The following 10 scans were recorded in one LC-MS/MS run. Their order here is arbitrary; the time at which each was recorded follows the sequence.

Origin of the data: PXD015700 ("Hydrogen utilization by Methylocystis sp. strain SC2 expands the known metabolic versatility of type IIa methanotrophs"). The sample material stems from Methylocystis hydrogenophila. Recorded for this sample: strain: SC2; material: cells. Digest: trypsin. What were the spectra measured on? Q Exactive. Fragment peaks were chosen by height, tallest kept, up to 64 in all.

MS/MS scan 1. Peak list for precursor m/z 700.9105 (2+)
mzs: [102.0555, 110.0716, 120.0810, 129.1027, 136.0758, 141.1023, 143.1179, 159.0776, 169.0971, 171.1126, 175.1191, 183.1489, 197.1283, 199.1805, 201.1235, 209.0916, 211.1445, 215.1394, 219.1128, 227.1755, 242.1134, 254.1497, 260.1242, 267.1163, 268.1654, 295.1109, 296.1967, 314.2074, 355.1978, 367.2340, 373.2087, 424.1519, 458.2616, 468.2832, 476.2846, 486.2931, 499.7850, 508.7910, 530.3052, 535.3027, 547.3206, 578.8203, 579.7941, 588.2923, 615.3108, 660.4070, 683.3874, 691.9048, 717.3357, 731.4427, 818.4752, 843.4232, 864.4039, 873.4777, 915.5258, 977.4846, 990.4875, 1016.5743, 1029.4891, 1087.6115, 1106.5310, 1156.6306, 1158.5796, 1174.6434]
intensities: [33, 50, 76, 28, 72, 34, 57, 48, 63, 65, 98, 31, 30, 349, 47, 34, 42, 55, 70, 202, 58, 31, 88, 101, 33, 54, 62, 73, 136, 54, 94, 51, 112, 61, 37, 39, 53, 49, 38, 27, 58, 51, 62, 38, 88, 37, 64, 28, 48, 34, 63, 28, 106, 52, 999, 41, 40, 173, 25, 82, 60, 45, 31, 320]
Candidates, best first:
#1 LLSATPSALATSLR [99%]
Explained peaks:
175.1191,y1
476.2846,y4
547.3206,y5
660.4070,y6
731.4427,y7
818.4752,y8
915.5258,y9
1016.5743,y10
508.7910,y10²⁺
1087.6115,y11
1174.6434,y12
227.1755,b2
314.2074,b3
486.2931,b5
499.7850,y10-H2O²⁺
535.3027,y11-H2O²⁺
1156.6306,y12-H2O
578.8203,y12-H2O²⁺
296.1967,b3-H2O
367.2340,b4-H2O
468.2832,b5-H2O
199.1805,a2
691.9048,precursor-H2O²⁺
159.0776,int SA
201.1235,int LS
242.1134,int SAT-H2O
260.1242,int SAT
373.2087,int LSAT
RT (min): 75.1

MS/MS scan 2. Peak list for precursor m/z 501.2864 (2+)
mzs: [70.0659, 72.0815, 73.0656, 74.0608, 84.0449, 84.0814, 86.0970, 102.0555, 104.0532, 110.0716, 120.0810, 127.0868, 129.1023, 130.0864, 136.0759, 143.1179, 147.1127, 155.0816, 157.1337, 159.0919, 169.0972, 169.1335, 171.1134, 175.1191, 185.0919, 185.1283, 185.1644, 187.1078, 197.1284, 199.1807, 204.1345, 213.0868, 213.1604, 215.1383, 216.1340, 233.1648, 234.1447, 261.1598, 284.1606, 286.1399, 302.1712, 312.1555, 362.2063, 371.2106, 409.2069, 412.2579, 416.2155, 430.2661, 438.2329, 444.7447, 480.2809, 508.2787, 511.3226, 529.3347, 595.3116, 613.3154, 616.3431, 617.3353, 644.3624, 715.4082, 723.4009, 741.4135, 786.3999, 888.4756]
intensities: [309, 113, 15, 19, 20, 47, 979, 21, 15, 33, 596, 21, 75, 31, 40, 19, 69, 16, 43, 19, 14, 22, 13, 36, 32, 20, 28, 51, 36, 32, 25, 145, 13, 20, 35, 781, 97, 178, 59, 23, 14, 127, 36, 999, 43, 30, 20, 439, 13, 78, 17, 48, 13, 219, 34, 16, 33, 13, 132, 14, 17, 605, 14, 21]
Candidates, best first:
#1 IFPDVPVSK [99%]
Explained peaks:
147.1127,y1
234.1447,y2
430.2661,y4
529.3347,y5
644.3624,y6
741.4135,y7
371.2106,y7²⁺
888.4756,y8
444.7447,y8²⁺
261.1598,b2
129.1023,y1-H2O
130.0864,y1-NH3
216.1340,y2-H2O
412.2579,y4-H2O
511.3226,y5-H2O
723.4009,y7-H2O
362.2063,y7-H2O²⁺
233.1648,a2
169.0972,int VS-H2O
169.1335,int VP-CO
185.0919,int PD-CO
187.1078,int VS
197.1284,int VP
213.0868,int PD
284.1606,int PVS
312.1555,int PDV
409.2069,int PDVP
508.2787,int PDVPV
595.3116,int PDVPVS
70.0659,imm. P
72.0815,imm. V
84.0814,imm. K-NH3
86.0970,imm. L/I
120.0810,imm. F
RT (min): 59.6

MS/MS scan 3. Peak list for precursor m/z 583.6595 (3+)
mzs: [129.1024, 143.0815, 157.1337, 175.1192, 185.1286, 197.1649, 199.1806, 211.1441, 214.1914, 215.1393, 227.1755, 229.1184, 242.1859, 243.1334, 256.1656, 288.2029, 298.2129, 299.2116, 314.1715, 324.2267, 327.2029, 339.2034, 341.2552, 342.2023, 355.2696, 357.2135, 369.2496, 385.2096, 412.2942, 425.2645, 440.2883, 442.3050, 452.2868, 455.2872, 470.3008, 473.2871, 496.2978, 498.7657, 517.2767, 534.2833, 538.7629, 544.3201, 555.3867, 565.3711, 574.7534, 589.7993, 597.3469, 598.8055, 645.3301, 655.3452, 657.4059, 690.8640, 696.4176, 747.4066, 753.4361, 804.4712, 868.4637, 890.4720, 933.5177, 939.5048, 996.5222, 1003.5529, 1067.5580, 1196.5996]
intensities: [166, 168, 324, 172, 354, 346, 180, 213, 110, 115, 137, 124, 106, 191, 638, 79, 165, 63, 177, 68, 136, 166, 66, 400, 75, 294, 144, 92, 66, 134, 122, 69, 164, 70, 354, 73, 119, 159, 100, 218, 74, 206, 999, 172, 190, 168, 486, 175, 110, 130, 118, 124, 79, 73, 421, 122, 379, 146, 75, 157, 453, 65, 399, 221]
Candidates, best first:
#1 AALLAIEAGADGVTAHLR [99%]
Explained peaks:
175.1192,y1
288.2029,y2
425.2645,y3
496.2978,y4
597.3469,y5
696.4176,y6
868.4637,y8
939.5048,y9
498.7657,y10²⁺
1067.5580,y11
534.2833,y11²⁺
1196.5996,y12
598.8055,y12²⁺
655.3452,y13²⁺
690.8640,y14²⁺
747.4066,y15²⁺
143.0815,b2
256.1656,b3
369.2496,b4
440.2883,b5
589.7993,y12-H2O²⁺
341.2552,a4
412.2942,a5
157.1337,int AL-CO
185.1286,int AL
199.1806,int LL-CO
215.1393,int IE-CO
227.1755,int LL
243.1334,int IE
298.2129,int ALL
314.1715,int AIE
385.2096,int AIEA
Probably mixed in: FSEFLAAIGGR, charge 2, m/z 584.31; its peaks: y6 544.3201, y7 657.4059, y8 804.4712, y9 933.5177
RT (min): 81.0

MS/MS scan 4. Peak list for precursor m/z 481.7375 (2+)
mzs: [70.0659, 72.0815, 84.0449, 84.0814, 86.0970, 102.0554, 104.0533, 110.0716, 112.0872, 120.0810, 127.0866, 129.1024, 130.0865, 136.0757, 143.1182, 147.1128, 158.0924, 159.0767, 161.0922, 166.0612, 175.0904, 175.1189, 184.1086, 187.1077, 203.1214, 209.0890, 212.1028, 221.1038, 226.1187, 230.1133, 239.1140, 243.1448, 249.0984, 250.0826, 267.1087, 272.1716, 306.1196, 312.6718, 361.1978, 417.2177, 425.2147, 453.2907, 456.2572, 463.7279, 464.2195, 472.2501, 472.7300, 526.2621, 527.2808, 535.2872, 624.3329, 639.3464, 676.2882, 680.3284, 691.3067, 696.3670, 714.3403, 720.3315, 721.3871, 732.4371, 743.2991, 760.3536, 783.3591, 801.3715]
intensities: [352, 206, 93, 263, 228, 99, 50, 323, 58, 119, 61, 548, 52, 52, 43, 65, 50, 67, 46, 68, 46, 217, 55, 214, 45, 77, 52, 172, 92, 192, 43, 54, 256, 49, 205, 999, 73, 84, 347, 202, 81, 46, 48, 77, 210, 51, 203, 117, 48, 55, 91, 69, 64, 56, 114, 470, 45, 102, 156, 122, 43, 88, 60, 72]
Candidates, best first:
#1 EHGLTYSR [99%]
Explained peaks:
175.1189,y1
425.2147,y3
526.2621,y4
639.3464,y5
696.3670,y6
417.2177,y7²⁺
267.1087,b2
158.0924,y1-NH3
249.0984,b2-H2O
306.1196,b3-H2O
102.0554,a1
239.1140,a2
472.7300,precursor-H2O²⁺
84.0449,imm. E-H2O
86.0970,imm. L/I
110.0716,imm. H
112.0872,imm. R-NH3
136.0757,imm. Y
RT (min): 17.0

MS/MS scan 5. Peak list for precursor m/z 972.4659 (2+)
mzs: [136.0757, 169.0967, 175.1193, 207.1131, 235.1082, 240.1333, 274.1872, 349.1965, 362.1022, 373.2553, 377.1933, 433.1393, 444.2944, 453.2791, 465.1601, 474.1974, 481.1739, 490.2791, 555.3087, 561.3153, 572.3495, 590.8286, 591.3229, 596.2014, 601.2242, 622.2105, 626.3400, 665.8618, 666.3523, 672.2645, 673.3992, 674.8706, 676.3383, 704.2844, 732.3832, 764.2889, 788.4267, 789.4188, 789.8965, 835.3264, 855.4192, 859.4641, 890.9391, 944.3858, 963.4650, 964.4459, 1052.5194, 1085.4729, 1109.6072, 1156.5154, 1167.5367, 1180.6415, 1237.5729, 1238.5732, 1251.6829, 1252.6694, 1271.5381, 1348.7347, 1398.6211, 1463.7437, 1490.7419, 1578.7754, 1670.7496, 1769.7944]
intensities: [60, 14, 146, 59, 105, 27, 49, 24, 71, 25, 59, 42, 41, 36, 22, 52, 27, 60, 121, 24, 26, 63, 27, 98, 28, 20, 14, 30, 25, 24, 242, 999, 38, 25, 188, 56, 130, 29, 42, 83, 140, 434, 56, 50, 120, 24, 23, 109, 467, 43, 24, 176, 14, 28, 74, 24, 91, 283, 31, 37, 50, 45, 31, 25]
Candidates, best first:
#1 YAMDDPAAHLADTQAVVR [99%]
Explained peaks:
175.1193,y1
274.1872,y2
373.2553,y3
444.2944,y4
572.3495,y5
673.3992,y6
788.4267,y7
859.4641,y8
1109.6072,y10
555.3087,y10²⁺
1180.6415,y11
590.8286,y11²⁺
1251.6829,y12
626.3400,y12²⁺
1348.7347,y13
674.8706,y13²⁺
732.3832,y14²⁺
1578.7754,y15
789.8965,y15²⁺
855.4192,y16²⁺
890.9391,y17²⁺
235.1082,b2
481.1739,b4
596.2014,b5
764.2889,b7
835.3264,b8
1085.4729,b10
1156.5154,b11
1271.5381,b12
1670.7496,b16
665.8618,y13-H2O²⁺
666.3523,y13-NH3²⁺
207.1131,a2
963.4650,precursor-H2O²⁺
169.0967,int PA
240.1333,int PAA
362.1022,int MDD
377.1933,int PAAH
433.1393,int AMDD
490.2791,int PAAHL
561.3153,int PAAHLA
136.0757,imm. Y
RT (min): 62.2

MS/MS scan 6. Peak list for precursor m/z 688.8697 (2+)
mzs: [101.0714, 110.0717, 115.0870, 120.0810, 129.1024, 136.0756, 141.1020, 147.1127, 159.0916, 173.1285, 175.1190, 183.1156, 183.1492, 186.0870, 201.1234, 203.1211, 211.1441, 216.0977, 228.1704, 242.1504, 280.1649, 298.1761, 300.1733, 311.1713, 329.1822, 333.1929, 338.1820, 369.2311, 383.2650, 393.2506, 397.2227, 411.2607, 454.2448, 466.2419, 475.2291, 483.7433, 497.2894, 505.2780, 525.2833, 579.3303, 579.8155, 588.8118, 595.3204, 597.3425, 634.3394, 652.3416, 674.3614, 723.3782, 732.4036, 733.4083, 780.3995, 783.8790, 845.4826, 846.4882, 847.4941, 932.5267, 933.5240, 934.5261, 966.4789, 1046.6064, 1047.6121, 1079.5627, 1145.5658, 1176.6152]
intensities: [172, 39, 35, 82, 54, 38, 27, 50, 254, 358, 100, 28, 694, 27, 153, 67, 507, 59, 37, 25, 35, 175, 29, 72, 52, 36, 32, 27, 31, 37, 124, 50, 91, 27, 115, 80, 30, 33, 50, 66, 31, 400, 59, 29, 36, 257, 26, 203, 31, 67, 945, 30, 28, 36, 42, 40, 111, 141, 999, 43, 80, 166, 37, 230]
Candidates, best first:
#1 SLPLWGAGGTVYR [99%]
Explained peaks:
175.1190,y1
338.1820,y2
595.3204,y5
652.3416,y6
723.3782,y7
780.3995,y8
966.4789,y9
483.7433,y9²⁺
1079.5627,y10
1176.6152,y11
588.8118,y11²⁺
201.1234,b2
298.1761,b3
411.2607,b4
597.3425,b5
475.2291,y9-NH3²⁺
183.1156,b2-H2O
280.1649,b3-H2O
393.2506,b4-H2O
579.3303,b5-H2O
173.1285,a2
383.2650,a4
183.1492,int LP-CO
186.0870,int GAG
211.1441,int LP
216.0977,int GGT
300.1733,int LW
397.2227,int PLW
454.2448,int PLWG
525.2833,int PLWGA
136.0756,imm. Y
159.0916,imm. W
RT (min): 79.3

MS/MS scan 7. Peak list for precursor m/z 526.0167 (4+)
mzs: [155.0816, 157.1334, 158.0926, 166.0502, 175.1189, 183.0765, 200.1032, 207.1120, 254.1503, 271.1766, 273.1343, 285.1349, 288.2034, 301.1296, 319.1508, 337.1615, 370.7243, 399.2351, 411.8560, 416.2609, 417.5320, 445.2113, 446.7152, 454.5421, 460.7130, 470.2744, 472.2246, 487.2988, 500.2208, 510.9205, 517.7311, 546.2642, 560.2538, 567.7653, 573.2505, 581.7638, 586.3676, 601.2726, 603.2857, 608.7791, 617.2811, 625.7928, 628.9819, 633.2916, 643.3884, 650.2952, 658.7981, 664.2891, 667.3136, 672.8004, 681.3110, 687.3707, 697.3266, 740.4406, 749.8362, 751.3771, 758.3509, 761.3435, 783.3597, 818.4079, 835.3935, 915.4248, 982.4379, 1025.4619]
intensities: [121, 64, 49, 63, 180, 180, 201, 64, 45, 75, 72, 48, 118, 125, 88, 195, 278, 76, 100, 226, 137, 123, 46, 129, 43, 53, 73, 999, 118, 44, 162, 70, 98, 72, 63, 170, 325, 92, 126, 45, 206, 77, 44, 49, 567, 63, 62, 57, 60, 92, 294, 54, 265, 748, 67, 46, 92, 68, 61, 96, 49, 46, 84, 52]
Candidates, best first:
#1 AQHYTPHFHNQPGVAQIR [99%]
Explained peaks:
175.1189,y1
288.2034,y2
416.2609,y3
487.2988,y4
586.3676,y5
643.3884,y6
740.4406,y7
370.7243,y7²⁺
200.1032,b2
337.1615,b3
500.2208,b4
601.2726,b5
560.2538,b9²⁺
617.2811,b10²⁺
411.8560,b10³⁺
681.3110,b11²⁺
454.5421,b11³⁺
758.3509,b13²⁺
158.0926,y1-NH3
271.1766,y2-NH3
399.2351,y3-NH3
470.2744,y4-NH3
183.0765,b2-NH3
319.1508,b3-H2O
672.8004,b11-NH3²⁺
749.8362,b13-NH3²⁺
155.0816,int PG
254.1503,int PGV
273.1343,int HY-CO
285.1349,int HF
301.1296,int HY
633.2916,int PHFHN
761.3435,int PHFHNQ
RT (min): 34.5

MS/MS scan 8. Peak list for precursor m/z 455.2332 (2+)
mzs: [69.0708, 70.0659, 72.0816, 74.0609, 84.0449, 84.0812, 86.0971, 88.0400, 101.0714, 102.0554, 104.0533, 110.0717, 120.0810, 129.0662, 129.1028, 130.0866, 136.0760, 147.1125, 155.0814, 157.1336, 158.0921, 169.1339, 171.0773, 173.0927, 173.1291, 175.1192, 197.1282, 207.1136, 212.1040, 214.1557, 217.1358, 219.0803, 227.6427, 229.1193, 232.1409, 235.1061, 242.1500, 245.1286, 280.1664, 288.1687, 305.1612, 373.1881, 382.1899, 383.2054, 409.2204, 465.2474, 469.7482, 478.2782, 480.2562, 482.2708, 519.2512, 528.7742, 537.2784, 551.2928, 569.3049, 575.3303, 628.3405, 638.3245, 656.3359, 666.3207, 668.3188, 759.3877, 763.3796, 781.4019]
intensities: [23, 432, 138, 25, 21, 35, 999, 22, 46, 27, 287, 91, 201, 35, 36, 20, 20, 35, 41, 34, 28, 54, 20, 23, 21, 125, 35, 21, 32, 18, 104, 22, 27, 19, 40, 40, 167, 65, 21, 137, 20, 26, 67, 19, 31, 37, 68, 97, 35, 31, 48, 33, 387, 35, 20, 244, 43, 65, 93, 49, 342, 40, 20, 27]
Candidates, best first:
#1 GAIMGAFSR [99%]
Explained peaks:
175.1192,y1
409.2204,y3
480.2562,y4
537.2784,y5
668.3188,y6
781.4019,y7
129.0662,b2
242.1500,b3
373.1881,b4
158.0921,y1-NH3
101.0714,a2
214.1557,a3
207.1136,int FS-CO
235.1061,int FS
86.0971,imm. L/I
104.0533,imm. M
120.0810,imm. F
RT (min): 51.1

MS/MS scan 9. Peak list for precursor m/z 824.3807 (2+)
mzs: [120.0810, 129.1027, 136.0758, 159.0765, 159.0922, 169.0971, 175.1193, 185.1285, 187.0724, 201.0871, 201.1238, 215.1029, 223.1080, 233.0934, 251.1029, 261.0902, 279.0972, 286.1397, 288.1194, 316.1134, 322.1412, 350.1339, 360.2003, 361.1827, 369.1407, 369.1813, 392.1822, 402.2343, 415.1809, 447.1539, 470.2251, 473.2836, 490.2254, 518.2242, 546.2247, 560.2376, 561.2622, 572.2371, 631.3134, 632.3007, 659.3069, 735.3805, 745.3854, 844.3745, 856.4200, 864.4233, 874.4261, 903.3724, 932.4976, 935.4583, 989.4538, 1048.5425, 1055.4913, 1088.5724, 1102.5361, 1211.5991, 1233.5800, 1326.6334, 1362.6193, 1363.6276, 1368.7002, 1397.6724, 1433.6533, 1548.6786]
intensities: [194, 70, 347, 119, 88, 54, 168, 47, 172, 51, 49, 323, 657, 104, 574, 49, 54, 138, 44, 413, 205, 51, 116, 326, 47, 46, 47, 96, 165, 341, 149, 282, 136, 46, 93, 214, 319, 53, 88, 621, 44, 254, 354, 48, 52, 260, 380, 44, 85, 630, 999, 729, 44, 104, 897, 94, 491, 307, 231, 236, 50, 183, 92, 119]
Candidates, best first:
#1 VDAEMLDEIAAEARD [99%]
Explained peaks:
361.1827,y3
490.2254,y4
561.2622,y5
632.3007,y6
745.3854,y7
874.4261,y8
989.4538,y9
1102.5361,y10
1233.5800,y11
1362.6193,y12
1433.6533,y13
1548.6786,y14
215.1029,b2
286.1397,b3
415.1809,b4
546.2247,b5
659.3069,b6
903.3724,b8
856.4200,y8-H2O
518.2242,a5
631.3134,a6
159.0765,int DA-CO
185.1285,int IA
187.0724,int DA
201.0871,int AE
233.0934,int EM-CO
261.0902,int EM
316.1134,int DAE
447.1539,int DAEM
1363.6276,y12 isotope
RT (min): 86.2

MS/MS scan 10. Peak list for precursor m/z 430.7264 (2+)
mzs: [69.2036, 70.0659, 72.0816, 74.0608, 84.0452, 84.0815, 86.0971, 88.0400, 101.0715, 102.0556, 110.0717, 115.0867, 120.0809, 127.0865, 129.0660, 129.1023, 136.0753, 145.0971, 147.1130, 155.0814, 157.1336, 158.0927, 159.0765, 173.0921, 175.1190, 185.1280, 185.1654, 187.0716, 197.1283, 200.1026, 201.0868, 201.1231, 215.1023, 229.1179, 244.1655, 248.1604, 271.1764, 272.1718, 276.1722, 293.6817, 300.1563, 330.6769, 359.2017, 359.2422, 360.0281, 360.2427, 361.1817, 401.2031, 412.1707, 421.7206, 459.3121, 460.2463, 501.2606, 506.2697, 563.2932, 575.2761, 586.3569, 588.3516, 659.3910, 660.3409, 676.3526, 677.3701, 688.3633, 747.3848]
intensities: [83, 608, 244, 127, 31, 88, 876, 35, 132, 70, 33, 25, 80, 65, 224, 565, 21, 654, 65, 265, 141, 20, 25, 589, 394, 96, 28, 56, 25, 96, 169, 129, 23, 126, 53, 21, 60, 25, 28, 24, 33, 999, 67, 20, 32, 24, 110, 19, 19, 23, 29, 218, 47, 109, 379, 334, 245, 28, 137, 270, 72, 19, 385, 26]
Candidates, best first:
#1 TALDVADR [98%]
Explained peaks:
175.1190,y1
361.1817,y3
460.2463,y4
575.2761,y5
688.3633,y6
173.0921,b2
401.2031,b4
158.0927,y1-NH3
155.0814,b2-H2O
74.0608,a1
145.0971,a2
421.7206,precursor-H2O²⁺
157.1336,int AL-CO
159.0765,int AD-CO
185.1280,int AL
187.0716,int AD
201.1231,int LD-CO
215.1023,int DV
229.1179,int LD
300.1563,int ALD
72.0816,imm. V
86.0971,imm. L/I
88.0400,imm. D
RT (min): 29.5